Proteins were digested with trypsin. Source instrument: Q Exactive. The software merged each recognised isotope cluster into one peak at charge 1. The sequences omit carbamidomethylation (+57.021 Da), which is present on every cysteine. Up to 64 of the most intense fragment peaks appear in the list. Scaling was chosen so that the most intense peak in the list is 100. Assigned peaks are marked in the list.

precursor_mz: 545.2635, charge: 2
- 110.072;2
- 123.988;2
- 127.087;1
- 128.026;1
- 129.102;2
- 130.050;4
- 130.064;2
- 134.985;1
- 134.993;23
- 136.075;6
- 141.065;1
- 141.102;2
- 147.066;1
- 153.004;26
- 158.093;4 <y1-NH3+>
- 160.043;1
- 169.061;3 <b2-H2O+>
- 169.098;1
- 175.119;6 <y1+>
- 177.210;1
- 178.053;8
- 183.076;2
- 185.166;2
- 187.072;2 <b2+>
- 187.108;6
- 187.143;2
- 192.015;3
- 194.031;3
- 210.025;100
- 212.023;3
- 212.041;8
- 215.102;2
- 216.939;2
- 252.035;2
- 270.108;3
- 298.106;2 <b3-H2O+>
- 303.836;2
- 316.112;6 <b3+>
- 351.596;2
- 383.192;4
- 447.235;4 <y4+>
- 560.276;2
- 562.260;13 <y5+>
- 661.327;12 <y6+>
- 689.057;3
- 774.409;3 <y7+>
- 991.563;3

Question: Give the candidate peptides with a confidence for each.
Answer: EGEIVDQSGR
Certainty: very high, 99%